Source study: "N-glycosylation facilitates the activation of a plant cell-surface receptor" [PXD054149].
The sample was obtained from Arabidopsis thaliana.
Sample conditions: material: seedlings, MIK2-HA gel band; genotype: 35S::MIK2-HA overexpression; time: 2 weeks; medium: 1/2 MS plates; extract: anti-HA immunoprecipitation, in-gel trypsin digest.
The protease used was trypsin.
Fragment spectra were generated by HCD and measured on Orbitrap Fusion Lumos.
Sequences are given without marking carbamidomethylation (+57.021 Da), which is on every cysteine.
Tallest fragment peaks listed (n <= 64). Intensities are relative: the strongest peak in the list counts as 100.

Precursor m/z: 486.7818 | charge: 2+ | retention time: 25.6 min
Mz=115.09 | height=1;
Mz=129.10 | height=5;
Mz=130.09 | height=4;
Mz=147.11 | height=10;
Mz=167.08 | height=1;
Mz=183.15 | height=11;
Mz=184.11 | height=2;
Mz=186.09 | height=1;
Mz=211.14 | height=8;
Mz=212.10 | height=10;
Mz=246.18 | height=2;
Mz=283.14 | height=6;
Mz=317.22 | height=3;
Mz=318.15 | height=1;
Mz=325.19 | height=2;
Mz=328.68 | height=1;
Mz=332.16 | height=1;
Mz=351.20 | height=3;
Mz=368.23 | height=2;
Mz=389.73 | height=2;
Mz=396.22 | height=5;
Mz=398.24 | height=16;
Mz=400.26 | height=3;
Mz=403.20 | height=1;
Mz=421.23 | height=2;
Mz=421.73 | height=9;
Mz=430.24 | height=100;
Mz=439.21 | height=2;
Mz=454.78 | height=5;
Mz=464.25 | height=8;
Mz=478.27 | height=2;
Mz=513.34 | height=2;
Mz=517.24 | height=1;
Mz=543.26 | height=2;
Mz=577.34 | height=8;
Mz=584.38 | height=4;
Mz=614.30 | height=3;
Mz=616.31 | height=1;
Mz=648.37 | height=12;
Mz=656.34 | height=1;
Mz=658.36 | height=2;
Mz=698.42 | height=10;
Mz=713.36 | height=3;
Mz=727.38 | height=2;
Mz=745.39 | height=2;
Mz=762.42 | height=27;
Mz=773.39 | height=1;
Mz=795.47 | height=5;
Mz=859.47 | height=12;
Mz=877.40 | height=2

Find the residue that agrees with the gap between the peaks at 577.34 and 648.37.
A gap of 71.03 fits alanine (A), residue mass 71.04.

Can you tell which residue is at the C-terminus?
Lysine (K)

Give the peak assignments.
y1 = 147.11, y2 = 246.18, y3 = 317.22, y4 = 464.25, y5 = 577.34, y6 = 648.37, y7 = 762.42, y8 = 859.47, y8^2 = 430.24, b2 = 211.14, b3 = 325.19, b4 = 396.22, b6 = 656.34, b7 = 727.38, y1-H2O = 129.10, y1-NH3 = 130.09, y4-CH4SO = 400.26, y5-CH4SO = 513.34, y6-CH4SO = 584.38, y7-CH4SO = 698.42, y7-NH3 = 745.39, y8-CH4SO = 795.47, y8-CH4SO^2 = 398.24, y8-NH3^2 = 421.73, a2 = 183.15, a4 = 368.23, prec-CH4SO^2 = 454.78, prec-NH3^2 = 478.27, internal-PN-CO = 184.11, internal-NA = 186.09, internal-PN = 212.10, internal-PNA = 283.14, internal-M(+15.99)AV = 318.15, internal-AIM(+15.99) = 332.16, internal-AIM(+15.99)A = 403.20, internal-PNAIM(+15.99) = 543.26, internal-PNAIM(+15.99)A = 614.30

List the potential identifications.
{"LPNAIM(+15.99)AVK": "firm"}

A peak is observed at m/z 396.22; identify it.
m/z 396.22 is assigned as b4, that is, the first 4 residues (LPNA), charge 1+.

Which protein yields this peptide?
MDIS1-interacting receptor like kinase 2 (MIK2, Q8VZG8), residues 794 to 802; number of other genes with the same peptide: 4.